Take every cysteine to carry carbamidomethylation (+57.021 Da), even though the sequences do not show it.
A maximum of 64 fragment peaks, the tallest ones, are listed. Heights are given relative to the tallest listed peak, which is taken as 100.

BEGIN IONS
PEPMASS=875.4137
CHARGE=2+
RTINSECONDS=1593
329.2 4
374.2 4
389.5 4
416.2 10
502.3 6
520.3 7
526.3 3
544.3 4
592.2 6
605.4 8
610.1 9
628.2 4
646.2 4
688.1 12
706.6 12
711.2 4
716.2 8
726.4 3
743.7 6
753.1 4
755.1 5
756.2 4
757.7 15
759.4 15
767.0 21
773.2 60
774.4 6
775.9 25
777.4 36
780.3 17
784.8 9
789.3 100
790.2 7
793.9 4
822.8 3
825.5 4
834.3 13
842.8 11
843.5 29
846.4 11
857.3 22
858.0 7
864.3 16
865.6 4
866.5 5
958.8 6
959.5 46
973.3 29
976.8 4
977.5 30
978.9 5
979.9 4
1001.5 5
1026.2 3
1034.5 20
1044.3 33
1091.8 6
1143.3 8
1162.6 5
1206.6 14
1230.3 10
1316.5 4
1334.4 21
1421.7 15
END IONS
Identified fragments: 416.2 -> y3 | 716.2 -> y6 | 773.2 -> y7 | 973.3 -> y9 | 1044.3 -> y10 | 1143.3 -> y11 | 1230.3 -> y12 | 789.3 -> y15++ | 520.3 -> b5 | 777.4 -> b8 | 864.3 -> b9 | 977.5 -> b10 | 1034.5 -> b11 | 1206.6 -> b13 | 1334.4 -> b14 | 1421.7 -> b15 | 784.8 -> b16++ | 755.1 -> y7-H2O | 780.3 -> y15-H2O++ | 502.3 -> b5-H2O | 759.4 -> b8-H2O | 846.4 -> b9-H2O | 959.5 -> b10-H2O
Best hit: TAPHLSVASIGGDQSM[Oxidation]Y
Certainty: 99%
Also possible: nothing close
Theoretical neutral mass: 1748.8039 Da; Precursor error: +5.1 ppm; Matched intensity: 63%; Backbone bonds with an ion: 12 of 16; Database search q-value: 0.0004

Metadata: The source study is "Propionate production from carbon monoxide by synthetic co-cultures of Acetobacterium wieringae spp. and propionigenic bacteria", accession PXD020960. The study covers Acetobacterium wieringae and Anaerotignum neopropionicum DSM 3847. Conditions of this sample: strain: Acetobacterium wieringae strain JM + Anaerotignum neopropionicum DSM 3847; material: cell pellet; treatment: carbon monoxide with 20 mM acetate; medium: basal medium with 1 mM formate, 0.1 g/L yeast extract, 20 mM acetate, CO/N2/CO2 (50:30:20) headspace; time: day 4; extract: SDS lysate, in-gel trypsin digest; fraction: gel slice 2. Proteolytic enzyme: trypsin. These are CID spectra acquired on LTQ Orbitrap. Expect fragment mass errors of up to 0.5 m/z.